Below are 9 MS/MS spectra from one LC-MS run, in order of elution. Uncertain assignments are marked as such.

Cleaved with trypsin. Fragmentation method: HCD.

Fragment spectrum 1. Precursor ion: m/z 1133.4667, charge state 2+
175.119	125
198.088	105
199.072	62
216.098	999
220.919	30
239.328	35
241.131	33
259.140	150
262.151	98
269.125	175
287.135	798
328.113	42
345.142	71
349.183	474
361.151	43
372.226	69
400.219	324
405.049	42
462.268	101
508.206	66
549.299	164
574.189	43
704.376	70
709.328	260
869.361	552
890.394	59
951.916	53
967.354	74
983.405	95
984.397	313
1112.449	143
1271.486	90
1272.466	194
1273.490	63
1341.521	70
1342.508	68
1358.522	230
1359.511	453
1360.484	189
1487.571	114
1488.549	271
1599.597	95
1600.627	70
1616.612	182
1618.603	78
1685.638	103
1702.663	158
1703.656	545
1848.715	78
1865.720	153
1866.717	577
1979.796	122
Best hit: NTAIYSQESC(+57.02)QN(+0.98)C(+57.02)C(+57.02)SISSR, probability 90% / NTAIYSQESC(+57.02)Q(+0.98)NC(+57.02)C(+57.02)SISSR, probability 5%
Too few site-determining ions to place the modification firmly.
Modifications: carbamidomethylation on C10, deamidation on N12, carbamidomethylation on C13 and carbamidomethylation on C14 | Theoretical neutral mass: 2264.9096 Da | Bonds covered: 16 of 18 | Neutral mass: 2264.919 Da
Assignments, taking the likeliest candidate: y1 at 175.119, y2 at 262.151, y3 at 349.183, y4 at 462.268, y5 at 549.299, y6 at 709.328, y7 at 869.361, y8 at 984.397, y9 at 1112.449, y11 at 1359.511, y12 at 1488.549, y13 at 1616.612, y14 at 1703.656, y15 at 1866.717, y16 at 1979.796, b2 at 216.098, b3 at 287.135, b4 at 400.219, y8-NH3 at 967.354, y13-NH3 at 1599.597, y14-H2O at 1685.638, b2-H2O at 198.088, b2-NH3 at 199.072, b3-H2O at 269.125, b8-NH3 at 890.394, a3 at 259.140, a4 at 372.226, int(SQE) at 345.142, int(YSQE) at 508.206

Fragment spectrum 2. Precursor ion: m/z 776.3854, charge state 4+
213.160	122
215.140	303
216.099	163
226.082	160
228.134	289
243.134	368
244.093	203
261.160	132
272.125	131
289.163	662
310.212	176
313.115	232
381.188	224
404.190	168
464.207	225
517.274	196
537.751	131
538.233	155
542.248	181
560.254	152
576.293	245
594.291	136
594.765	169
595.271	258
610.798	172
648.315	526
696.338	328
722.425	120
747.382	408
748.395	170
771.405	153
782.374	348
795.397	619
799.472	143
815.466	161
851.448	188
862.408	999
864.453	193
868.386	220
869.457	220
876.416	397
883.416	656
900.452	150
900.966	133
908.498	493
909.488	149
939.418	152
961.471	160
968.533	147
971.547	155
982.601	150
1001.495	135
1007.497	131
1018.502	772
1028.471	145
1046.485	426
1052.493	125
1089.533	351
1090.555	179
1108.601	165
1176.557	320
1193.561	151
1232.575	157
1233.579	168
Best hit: IEDTTPLVVLQGNSASNQWYTSTTNTMK picked at isotope +3, probability 85% / another sequence or form, probability 15%
Modifications: none | Theoretical neutral mass: 3098.4866 Da | Bonds covered: 9 of 27 | Neutral mass: 3101.512 Da (M+3 peak)
Assignments: y5 at 594.291, y7 at 782.374, y8 at 883.416, y9 at 1046.485, y10 at 1232.575, b2 at 243.134, b5 at 560.254, b8 at 869.457, b9 at 968.533, y9-H2O at 1028.471, b5-H2O at 542.248, b8-H2O at 851.448, a2 at 215.140, int(PLV) at 310.212, int(WYTS) at 538.233, y10 iso1 at 1233.579

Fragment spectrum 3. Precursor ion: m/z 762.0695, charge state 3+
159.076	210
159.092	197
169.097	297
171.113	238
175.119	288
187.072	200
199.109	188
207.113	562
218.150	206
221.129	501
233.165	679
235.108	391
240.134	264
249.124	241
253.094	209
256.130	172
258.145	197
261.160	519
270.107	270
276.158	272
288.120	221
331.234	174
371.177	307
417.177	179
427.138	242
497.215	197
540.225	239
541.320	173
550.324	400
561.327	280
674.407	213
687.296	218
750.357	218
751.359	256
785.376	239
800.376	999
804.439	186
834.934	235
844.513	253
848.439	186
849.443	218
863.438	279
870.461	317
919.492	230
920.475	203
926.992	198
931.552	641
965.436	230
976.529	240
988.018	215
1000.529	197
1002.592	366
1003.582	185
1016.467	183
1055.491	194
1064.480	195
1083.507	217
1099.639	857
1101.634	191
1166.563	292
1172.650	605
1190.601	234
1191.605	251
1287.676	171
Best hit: IFIC(+57.02)HEPWTPASGLLTEALK picked at isotope +1, probability 99%
Modifications: carbamidomethylation on C4 | Theoretical neutral mass: 2282.1769 Da | Bonds covered: 10 of 19 | Neutral mass: 2283.187 Da (M+1 peak)
Assignments: y3 at 331.234, y5 at 561.327, y6 at 674.407, y8 at 844.513, y9 at 931.552, y10 at 1002.592, y11 at 1099.639, y11++ at 550.324, b2 at 261.160, b6 at 800.376, b8 at 1083.507, y11-H2O++ at 541.320, b9-H2O at 1166.563, a2 at 233.165, int(SGL-H2O) at 240.134, int(PAS) at 256.130, int(SGL) at 258.145, int(C(+57.02)HE) at 427.138, int(IC(+57.02)HE) at 540.225, W immonium at 159.092

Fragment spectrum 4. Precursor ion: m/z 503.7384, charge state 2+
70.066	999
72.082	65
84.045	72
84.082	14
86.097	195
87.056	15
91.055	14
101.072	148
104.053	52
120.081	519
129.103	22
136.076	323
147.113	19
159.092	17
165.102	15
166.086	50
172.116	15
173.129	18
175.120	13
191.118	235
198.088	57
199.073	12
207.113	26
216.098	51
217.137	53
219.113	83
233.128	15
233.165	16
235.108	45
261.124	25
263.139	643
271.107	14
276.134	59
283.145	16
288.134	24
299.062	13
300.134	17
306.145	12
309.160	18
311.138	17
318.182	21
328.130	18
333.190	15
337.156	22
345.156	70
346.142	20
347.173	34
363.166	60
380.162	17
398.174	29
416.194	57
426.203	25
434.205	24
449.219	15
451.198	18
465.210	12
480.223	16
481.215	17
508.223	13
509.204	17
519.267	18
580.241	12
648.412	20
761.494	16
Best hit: AFQSFYPF, probability 98%
Modifications: none | Theoretical neutral mass: 1005.4596 Da | Bonds covered: 6 of 7 | Neutral mass: 1005.462 Da | Cleavage: one end was not made by the enzyme
Assignments: y1 at 166.086, y2 at 263.139, y3 at 426.203, b2 at 219.113, b3 at 347.173, b4 at 434.205, b4-H2O at 416.194, a2 at 191.118, int(QS-H2O) at 198.088, int(SF-CO) at 207.113, int(QS) at 216.098, int(YP-CO) at 233.128, int(SF) at 235.108, int(YP) at 261.124, int(FQ) at 276.134, int(FY-CO) at 283.145, int(FY) at 311.138, int(FQS-H2O) at 345.156, int(FQS) at 363.166, int(SFY-H2O) at 380.162, int(SFY) at 398.174, P immonium at 70.066, Q-NH3 immonium at 84.045, Q immonium at 101.072, F immonium at 120.081, Y immonium at 136.076

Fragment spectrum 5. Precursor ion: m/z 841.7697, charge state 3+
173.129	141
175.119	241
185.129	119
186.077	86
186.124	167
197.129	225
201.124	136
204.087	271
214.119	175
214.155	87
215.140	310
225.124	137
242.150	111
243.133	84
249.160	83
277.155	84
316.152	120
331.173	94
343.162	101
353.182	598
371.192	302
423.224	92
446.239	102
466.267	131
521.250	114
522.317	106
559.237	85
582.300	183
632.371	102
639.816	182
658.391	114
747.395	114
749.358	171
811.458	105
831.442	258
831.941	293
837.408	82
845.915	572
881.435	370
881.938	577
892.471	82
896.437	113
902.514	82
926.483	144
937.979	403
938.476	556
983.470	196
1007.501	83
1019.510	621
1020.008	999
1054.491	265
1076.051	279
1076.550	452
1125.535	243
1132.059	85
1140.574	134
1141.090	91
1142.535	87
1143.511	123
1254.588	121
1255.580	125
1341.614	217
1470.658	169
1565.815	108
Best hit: EIQIYLAPTVDDRDVWLSTMR picked at isotope +2, probability 99%
Modifications: none | Theoretical neutral mass: 2520.2683 Da | Bonds covered: 11 of 20 | Neutral mass: 2522.287 Da (M+2 peak)
Assignments: y1 at 175.119, y7 at 892.471, y8 at 1007.501, y9++ at 582.300, y10++ at 639.816, y14++ at 845.915, y15++ at 881.435, y16++ at 937.979, y17++ at 1019.510, y18++ at 1076.051, b2 at 243.133, b3 at 371.192, y14-NH3++ at 837.408, b2-H2O at 225.124, b3-H2O at 353.182, b4-H2O at 466.267, a2 at 215.140, int(TVD) at 316.152, y15++ iso1 at 881.938, y16++ iso1 at 938.476, y17++ iso1 at 1020.008, y18++ iso1 at 1076.550

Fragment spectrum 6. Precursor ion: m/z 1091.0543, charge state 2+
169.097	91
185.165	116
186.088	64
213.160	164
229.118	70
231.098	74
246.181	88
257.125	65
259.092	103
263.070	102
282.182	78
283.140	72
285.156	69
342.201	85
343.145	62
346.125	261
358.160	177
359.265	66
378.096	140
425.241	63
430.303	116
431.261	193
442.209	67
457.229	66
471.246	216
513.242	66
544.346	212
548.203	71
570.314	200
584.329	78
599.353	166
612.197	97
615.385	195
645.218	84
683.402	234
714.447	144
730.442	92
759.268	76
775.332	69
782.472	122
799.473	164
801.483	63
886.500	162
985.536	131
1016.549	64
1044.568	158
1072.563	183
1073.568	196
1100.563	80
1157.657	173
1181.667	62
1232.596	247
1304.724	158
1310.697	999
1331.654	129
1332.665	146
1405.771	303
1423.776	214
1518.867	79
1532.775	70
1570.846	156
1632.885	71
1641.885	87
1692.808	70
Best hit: TEDMANLTFLNEASVLGNLK picked at isotope +1, probability 99%
Modifications: none | Theoretical neutral mass: 2179.0831 Da | Bonds covered: 12 of 19 | Neutral mass: 2180.094 Da (M+1 peak)
Assignments: y4 at 431.261, y5 at 544.346, y7 at 730.442, y8 at 801.483, y10 at 1044.568, y11 at 1157.657, y12 at 1304.724, y13 at 1405.771, y14 at 1518.867, y15 at 1632.885, b2 at 231.098, b3 at 346.125, b5 at 548.203, b7 at 775.332, b6-NH3 at 645.218, int(LGN) at 285.156

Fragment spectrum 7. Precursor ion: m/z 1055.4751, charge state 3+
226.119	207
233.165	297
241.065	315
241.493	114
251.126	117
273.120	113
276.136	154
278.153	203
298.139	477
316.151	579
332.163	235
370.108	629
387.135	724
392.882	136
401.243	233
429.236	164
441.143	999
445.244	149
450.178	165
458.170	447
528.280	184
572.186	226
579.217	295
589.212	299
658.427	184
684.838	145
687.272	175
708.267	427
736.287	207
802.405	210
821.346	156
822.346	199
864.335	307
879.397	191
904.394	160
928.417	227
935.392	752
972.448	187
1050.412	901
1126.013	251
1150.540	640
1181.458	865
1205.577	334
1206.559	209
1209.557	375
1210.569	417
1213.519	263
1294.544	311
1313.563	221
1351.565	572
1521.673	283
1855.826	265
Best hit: LSDIPIGSC(+57.02)GDESYFGLGIMDGGLEEC(+57.02)DR picked at isotope +2, probability 90%
Modifications: carbamidomethylation on C9 and carbamidomethylation on C27 | Theoretical neutral mass: 3161.3628 Da | Bonds covered: 12 of 28 | Neutral mass: 3163.403 Da (M+2 peak)
Assignments: y3 at 450.178, y4 at 579.217, y5 at 708.267, y6 at 821.346, y8 at 935.392, y9 at 1050.412, y10 at 1181.458, y11 at 1294.544, y12 at 1351.565, y14 at 1521.673, b3 at 316.151, b4 at 429.236, y2-NH3 at 273.120, b3-H2O at 298.139, b13-H2O at 1313.563, a4 at 401.243, y6 iso1 at 822.346

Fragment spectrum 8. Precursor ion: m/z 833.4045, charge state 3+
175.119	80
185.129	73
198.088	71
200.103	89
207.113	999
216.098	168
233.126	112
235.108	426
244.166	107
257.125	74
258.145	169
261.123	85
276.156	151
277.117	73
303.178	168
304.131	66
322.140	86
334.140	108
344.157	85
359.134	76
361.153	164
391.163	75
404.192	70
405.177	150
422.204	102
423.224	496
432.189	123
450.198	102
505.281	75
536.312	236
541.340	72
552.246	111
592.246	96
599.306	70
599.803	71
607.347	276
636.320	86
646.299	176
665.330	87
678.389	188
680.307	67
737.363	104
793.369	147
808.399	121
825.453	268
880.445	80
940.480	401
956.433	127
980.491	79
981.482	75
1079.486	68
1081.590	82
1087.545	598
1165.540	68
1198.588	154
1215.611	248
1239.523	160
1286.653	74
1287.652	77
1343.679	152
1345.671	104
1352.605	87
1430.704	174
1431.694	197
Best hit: LADSANSDHSLLAMLYFPMDQR picked at isotope +3, probability 75% / another sequence or form, probability 25%
Neutral mass: 2497.192 Da (M+3 peak)
Assignments: y1 at 175.119, y2 at 303.178, y5 at 646.299, y6 at 793.369, y7 at 956.433, b2 at 185.129

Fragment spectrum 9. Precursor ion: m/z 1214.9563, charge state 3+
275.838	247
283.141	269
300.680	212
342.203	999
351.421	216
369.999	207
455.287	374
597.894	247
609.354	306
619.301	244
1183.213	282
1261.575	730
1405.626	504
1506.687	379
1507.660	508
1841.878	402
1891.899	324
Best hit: DLIIPLADVLTPNAFELGELTGSPIETEEDC(+57.02)LR picked at isotope +2, probability 60% / another sequence or form, probability 40%
Neutral mass: 3641.847 Da (M+2 peak)
Assignments: y10 at 1261.575, y12 at 1405.626, y13 at 1506.687, b3 at 342.203, b4 at 455.287, int(PNA) at 283.141